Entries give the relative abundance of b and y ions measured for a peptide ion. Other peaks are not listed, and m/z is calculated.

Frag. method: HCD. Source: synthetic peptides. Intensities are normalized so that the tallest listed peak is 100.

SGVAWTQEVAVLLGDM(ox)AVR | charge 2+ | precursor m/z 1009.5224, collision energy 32
- 175.119 -> 26 (y1)
- 244.129 -> 85 (b3)
- 315.166 -> 68 (b4)
- 345.224 -> 12 (y3)
- 492.260 -> 33 (y4)
- 501.246 -> 36 (b5)
- 602.293 -> 21 (b6)
- 607.287 -> 11 (y5)
- 664.308 -> 81 (y6)
- 730.352 -> 6 (b7)
- 777.392 -> 60 (y7)
- 859.394 -> 15 (b8)
- 890.476 -> 91 (y8)
- 958.463 -> 21 (b9)
- 989.545 -> 52 (y9)
- 1029.500 -> 21 (b10)
- 1060.582 -> 100 (y10)
- 1159.650 -> 53 (y11)
- 1288.693 -> 46 (y12)
- 1416.752 -> 43 (y13)
- 1517.799 -> 62 (y14)
- 1703.879 -> 7 (y15)

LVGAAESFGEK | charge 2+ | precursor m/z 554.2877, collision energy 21
- 147.113 -> 1 (y1)
- 213.160 -> 44 (b2)
- 270.181 -> 5 (b3)
- 341.218 -> 7 (b4)
- 384.182 -> 1 (y7++)
- 448.211 -> 3 (y9++)
- 480.245 -> 1 (y4)
- 497.746 -> 7 (y10++)
- 541.298 -> 1 (b6)
- 567.277 -> 4 (y5)
- 696.320 -> 7 (y6)
- 767.357 -> 15 (y7)
- 775.398 -> 1 (b8)
- 838.394 -> 5 (y8)
- 895.416 -> 100 (y9)
- 994.484 -> 5 (y10)

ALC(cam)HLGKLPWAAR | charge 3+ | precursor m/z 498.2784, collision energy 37
- 175.119 -> 24 (y1)
- 185.128 -> 8 (b2)
- 246.156 -> 4 (y2)
- 300.666 -> 35 (y5++)
- 317.193 -> 26 (y3)
- 345.159 -> 5 (b3)
- 447.255 -> 1 (b8++)
- 449.767 -> 1 (y8++)
- 482.218 -> 14 (b4)
- 503.272 -> 51 (y4)
- 506.309 -> 1 (y9++)
- 574.838 -> 4 (y10++)
- 595.302 -> 13 (b5)
- 600.325 -> 100 (y5)
- 624.340 -> 1 (b11++)
- 652.324 -> 6 (b6)
- 654.853 -> 4 (y11++)
- 711.395 -> 1 (y12++)
- 713.409 -> 10 (y6)
- 780.419 -> 7 (b7)
- 841.504 -> 2 (y7)
- 893.503 -> 2 (b8)
- 898.526 -> 18 (y8)
- 1011.610 -> 8 (y9)

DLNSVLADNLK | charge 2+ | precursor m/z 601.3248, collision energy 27
- 147.113 -> 3 (y1)
- 229.118 -> 25 (b2)
- 260.197 -> 2 (y2)
- 343.161 -> 13 (b3)
- 374.240 -> 6 (y3)
- 430.193 -> 12 (b4)
- 430.248 -> 1 (y8++)
- 487.269 -> 1 (y9++)
- 489.267 -> 10 (y4)
- 529.262 -> 4 (b5)
- 560.304 -> 34 (y5)
- 642.346 -> 2 (b6)
- 673.388 -> 100 (y6)
- 713.383 -> 1 (b7)
- 772.456 -> 28 (y7)
- 859.488 -> 32 (y8)
- 973.531 -> 35 (y9)

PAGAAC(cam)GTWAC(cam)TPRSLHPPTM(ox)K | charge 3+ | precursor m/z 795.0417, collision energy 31
- 147.113 -> 16 (y1)
- 169.097 -> 46 (b2)
- 226.119 -> 58 (b3)
- 297.156 -> 50 (b4)
- 368.193 -> 28 (b5)
- 492.249 -> 10 (y4)
- 528.224 -> 11 (b6)
- 589.301 -> 100 (y5)
- 756.377 -> 16 (y13++)
- 897.912 -> 49 (b17++)
- 928.451 -> 34 (y16++)
- 1008.466 -> 46 (y17++)
- 1043.985 -> 39 (y18++)
- 1079.503 -> 11 (y19++)
- 1108.014 -> 42 (y20++)
- 1143.532 -> 36 (y21++)

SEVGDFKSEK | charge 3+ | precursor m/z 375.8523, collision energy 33
- 147.113 -> 40 (y1)
- 217.082 -> 80 (b2)
- 319.679 -> 48 (y5++)
- 363.187 -> 80 (y3)
- 373.172 -> 6 (b4)
- 377.193 -> 16 (y6++)
- 405.703 -> 54 (y7++)
- 455.237 -> 20 (y8++)
- 491.282 -> 46 (y4)
- 638.351 -> 58 (y5)
- 753.378 -> 21 (y6)
- 810.399 -> 100 (y7)

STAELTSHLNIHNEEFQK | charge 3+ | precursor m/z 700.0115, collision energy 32
- 147.113 -> 70 (y1)
- 189.087 -> 71 (b2)
- 260.124 -> 19 (b3)
- 275.171 -> 28 (y2)
- 389.167 -> 37 (b4)
- 422.240 -> 24 (y3)
- 551.282 -> 19 (y4)
- 636.323 -> 18 (y10++)
- 704.852 -> 54 (y11++)
- 748.368 -> 48 (y12++)
- 794.368 -> 28 (y6)
- 798.892 -> 100 (y13++)
- 855.434 -> 77 (y14++)
- 912.432 -> 21 (b16++)
- 919.955 -> 38 (y15++)
- 931.427 -> 40 (y7)
- 955.474 -> 78 (y16++)
- 1044.511 -> 28 (y8)
- 1158.554 -> 28 (y9)

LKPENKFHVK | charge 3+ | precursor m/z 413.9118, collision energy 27
- 147.113 -> 16 (y1)
- 242.186 -> 8 (b2)
- 246.181 -> 4 (y2)
- 383.240 -> 4 (y3)
- 499.775 -> 100 (y8++)
- 530.309 -> 6 (y4)
- 563.822 -> 9 (y9++)
- 772.446 -> 7 (y6)
- 901.489 -> 5 (y7)